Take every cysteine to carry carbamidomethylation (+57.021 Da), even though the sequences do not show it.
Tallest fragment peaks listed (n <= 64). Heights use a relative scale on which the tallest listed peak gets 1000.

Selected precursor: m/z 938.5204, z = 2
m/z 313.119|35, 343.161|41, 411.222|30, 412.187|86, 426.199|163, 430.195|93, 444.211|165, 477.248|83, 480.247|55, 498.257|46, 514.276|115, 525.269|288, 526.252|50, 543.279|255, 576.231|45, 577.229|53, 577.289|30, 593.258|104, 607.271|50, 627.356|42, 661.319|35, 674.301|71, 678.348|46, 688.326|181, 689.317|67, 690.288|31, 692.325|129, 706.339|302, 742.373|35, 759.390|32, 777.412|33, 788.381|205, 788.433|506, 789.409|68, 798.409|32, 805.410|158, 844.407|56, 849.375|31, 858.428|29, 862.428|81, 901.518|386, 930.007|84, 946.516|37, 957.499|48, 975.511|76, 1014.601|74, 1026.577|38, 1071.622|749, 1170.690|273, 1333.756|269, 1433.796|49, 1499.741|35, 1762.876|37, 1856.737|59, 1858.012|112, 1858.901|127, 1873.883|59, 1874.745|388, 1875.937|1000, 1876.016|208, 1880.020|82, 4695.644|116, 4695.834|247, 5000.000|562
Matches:
* IDNTVYVGILPTIAMQK | 99%
Mods: none
Formula: C85H142N20O25S
Monoisotopic mass: 1875.0176 Da
Matched intensity: 54%
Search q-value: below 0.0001
Observed mass: 1875.026 Da
Annotated peaks:
m/z 1071.622: y10
m/z 788.433: y7
m/z 901.518: y8
m/z 706.339: b6
m/z 525.269: b5-H2O
m/z 1170.690: y11
m/z 1333.756: y12
m/z 543.279: b5
m/z 1876.016: parent
m/z 788.381: b7-NH3
m/z 688.326: b6-H2O
m/z 444.211: b4
m/z 426.199: b4-H2O
m/z 805.410: b7
m/z 430.195: DNTV internal
m/z 930.007: parent-NH3^2+
m/z 477.248: y4
m/z 862.428: b8
m/z 975.511: b9
m/z 1014.601: y9
m/z 689.317: b6-NH3
m/z 526.252: b5-NH3
m/z 957.499: b9-H2O
m/z 678.348: a6
m/z 343.161: b3
m/z 777.412: a7

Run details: Biological source: Adineta vaga. Conditions of this sample: material: whole animal soluble protein extract. enzyme=trypsin. For these measurements the instrument was timsTOF Pro.